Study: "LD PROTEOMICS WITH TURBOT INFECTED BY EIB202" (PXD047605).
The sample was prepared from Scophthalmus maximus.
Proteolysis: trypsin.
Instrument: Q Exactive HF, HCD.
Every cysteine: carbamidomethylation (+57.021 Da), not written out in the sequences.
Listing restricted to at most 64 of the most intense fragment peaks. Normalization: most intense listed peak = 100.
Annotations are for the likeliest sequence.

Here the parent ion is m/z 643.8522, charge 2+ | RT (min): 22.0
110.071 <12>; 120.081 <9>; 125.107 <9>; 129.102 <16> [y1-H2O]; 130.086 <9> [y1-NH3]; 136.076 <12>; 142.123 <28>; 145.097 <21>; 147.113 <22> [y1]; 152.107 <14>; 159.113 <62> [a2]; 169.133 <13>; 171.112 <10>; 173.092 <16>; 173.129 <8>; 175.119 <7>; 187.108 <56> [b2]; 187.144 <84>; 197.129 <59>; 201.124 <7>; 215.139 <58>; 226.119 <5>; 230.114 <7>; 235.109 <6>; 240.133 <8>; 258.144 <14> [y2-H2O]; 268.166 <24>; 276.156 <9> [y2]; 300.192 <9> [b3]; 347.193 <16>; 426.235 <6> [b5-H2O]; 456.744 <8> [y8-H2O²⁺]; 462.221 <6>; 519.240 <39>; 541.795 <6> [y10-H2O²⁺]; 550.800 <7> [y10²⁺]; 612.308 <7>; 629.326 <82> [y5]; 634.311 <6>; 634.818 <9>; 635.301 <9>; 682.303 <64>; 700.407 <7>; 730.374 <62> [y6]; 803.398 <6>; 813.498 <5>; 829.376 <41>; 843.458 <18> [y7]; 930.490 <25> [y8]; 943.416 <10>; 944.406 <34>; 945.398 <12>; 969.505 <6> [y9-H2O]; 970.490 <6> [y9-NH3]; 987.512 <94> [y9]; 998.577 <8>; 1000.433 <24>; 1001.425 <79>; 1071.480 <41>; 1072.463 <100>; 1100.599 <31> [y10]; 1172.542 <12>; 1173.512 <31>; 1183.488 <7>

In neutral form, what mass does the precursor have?
The calculation (m/z − 1.00728) × 2 returns 1285.690 Da.

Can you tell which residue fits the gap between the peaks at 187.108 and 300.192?
The spacing comes out at 113.084. That corresponds to leucine or isoleucine (L/I), residue mass 113.084.

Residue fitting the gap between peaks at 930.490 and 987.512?
The spacing comes out at 57.022. That corresponds to glycine (G), residue mass 57.021.

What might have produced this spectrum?
1) SVIGSITPQQEK: secure
Probably mixed in: LTAGNFYGDAEK [z=2] - b2 215.139 | y3 347.193 | y4 462.221 | y5 519.240 | y6 682.303 | y7 829.376 | y8 943.416 | y9 1000.433 | y10 1071.480